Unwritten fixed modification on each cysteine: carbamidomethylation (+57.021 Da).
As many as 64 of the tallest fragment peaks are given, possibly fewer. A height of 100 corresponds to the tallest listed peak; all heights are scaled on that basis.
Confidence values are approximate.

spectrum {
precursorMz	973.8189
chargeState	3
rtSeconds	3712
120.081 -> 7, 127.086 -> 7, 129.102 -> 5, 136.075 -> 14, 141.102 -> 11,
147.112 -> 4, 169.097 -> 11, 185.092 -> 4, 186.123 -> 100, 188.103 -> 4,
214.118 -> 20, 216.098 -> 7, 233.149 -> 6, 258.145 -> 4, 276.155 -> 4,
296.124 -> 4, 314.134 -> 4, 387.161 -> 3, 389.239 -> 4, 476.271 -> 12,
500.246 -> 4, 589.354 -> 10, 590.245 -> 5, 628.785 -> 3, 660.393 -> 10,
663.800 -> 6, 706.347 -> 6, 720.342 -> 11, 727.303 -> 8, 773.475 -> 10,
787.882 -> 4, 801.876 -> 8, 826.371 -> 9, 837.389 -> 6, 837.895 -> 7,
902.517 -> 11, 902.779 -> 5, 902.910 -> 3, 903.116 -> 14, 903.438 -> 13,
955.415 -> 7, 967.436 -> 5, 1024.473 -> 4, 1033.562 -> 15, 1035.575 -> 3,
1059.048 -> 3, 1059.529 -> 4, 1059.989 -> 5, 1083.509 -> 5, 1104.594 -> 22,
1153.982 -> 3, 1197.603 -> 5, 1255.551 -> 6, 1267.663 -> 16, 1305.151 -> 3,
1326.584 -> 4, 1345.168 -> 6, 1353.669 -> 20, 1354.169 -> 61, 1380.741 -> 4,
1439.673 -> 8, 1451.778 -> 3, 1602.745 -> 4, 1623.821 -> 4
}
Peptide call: NVPSEFEHVEKGDALYAMELALSLEK
P(correct): 99%
Other candidates: n/a
Molecular formula: C130H203N31O43S
Calculated mass: 2918.4372 Da
Bonds covered: 17 of 25
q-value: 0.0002
Order taken from the database: N1-V2, S4-E7, H8-K11, G12-D13
Labelled peaks: y1+ +K (147.112), y2+ +E (276.155), y3+ +L (389.239), y4+ +S (476.271), y5+ +L (589.354), y6+ +A (660.393), y7+ +L (773.475), y8+ +E (902.517), y9+ +M (1033.562), y10+ +A (1104.594), y11+ +Y (1267.663), y12+ +L (1380.741), y13+ +A (1451.778), y15+ +GD (1623.821), y19++ (1059.048), y23++ (1305.151), y24+++ +P (902.779), b2+ +NV (214.118), y1-H2O+ (129.102), y2-H2O+ (258.145), a2+ (186.123), int(PS) (185.092), int(PSE-H2O) (296.124), int(PSE) (314.134), int(PSEFE) (590.245), int(PSEFEH) (727.303), F immonium (120.081), Y immonium (136.075), y24+++ iso1 (903.116)

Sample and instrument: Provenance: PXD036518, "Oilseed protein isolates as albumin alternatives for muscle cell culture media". Proteolysis: trypsin. Instrument: Orbitrap Exploris 480, HCD.